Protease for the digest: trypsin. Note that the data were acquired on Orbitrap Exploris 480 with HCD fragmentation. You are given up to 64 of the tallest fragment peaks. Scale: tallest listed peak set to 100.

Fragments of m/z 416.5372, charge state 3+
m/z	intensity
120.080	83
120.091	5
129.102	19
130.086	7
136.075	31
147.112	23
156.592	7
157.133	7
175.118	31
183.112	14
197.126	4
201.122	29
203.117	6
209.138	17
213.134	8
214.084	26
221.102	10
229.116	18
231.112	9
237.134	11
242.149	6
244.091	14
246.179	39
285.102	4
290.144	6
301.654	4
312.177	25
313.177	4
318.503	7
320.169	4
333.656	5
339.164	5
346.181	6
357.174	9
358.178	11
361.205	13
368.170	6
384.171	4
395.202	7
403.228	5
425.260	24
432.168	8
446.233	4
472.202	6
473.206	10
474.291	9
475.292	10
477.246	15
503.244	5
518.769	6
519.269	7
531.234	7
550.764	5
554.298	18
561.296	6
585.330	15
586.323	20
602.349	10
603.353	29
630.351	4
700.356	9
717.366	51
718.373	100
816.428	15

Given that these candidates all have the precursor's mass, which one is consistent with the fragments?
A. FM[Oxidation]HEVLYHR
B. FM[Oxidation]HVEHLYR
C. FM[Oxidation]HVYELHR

FM[Oxidation]HVYELHR, option C. The counts of b and y ions that match are 7 for A, 7 for B and 12 for C.

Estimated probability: 99%
Ions assigned: 120.080 = F immonium | 136.075 = Y immonium | 156.592 = y2++ | 175.118 = y1+ | 213.134 = y3++ | 231.112 = b2-CH4SO+ | 312.177 = y2+ | 318.503 = y7+++ | 368.170 = b3-CH4SO+ | 384.171 = internal-M[Oxidation]HV | 395.202 = precursor-CH4SO+++ | 425.260 = y3+ | 432.168 = b3+ | 477.246 = y7++ | 503.244 = a4+ | 518.769 = y8-CH4SO++ | 519.269 = y8-CH4SO++ isotope | 531.234 = b4+ | 550.764 = y8++ | 554.298 = y4+ | 717.366 = y5+ | 816.428 = y6+